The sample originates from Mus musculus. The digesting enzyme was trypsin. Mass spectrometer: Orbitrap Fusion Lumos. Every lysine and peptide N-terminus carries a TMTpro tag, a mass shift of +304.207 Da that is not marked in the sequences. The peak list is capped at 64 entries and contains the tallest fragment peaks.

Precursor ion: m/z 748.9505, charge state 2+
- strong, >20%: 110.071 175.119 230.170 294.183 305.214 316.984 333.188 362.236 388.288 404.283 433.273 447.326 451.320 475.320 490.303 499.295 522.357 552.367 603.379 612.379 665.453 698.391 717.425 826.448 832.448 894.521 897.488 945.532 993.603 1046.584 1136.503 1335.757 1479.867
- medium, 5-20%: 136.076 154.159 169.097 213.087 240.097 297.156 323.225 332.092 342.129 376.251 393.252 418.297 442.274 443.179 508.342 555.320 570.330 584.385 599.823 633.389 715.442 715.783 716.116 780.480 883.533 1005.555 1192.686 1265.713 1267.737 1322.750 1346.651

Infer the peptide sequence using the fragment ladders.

Precursor m/z 748.9505 at 2+ works out to 1495.886 Da neutral mass.

Here is the y series, read from the C-terminus and starting from water plus a proton (19.018):
y1 451.320: +432.302 = K(+304.21)
y2 552.367: +101.047 = T
y3 665.453: +113.086 = L/I
y4 780.480: +115.027 = D
y5 894.521: +114.041 = N
The last y ion falls 602.37 short of MH+, which corresponds to residues left unassigned

Reading the b ions from the N-terminus, with a proton (1.007) as the start:
b1 362.236: +361.229 = G with the terminal +304.21
b2 475.320: +113.084 = L/I
b3 603.379: +128.059 = Q
b4 717.425: +114.046 = N
b5 832.448: +115.023 = D
b6 945.532: +113.084 = L/I
b7 1046.584: +101.052 = T
What remains between the final b ion and the whole peptide (MH+, less water)? 432.30 = K(+304.21)

The sequence assigned to this spectrum is GIQNDLTK, and its computed mass is 1495.886 Da. Telling L from I takes more than these masses.

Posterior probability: 99%
Explained peaks: {"y1": 451.320, "y2": 552.367, "y3": 665.453, "y4": 780.480, "y5": 894.521, "b1": 362.236, "b2": 475.320, "b3": 603.379, "b4": 717.425, "b5": 832.448, "b6": 945.532, "b7": 1046.584, "y6-NH3": 1005.555, "a2": 447.326, "tag ion": 305.214}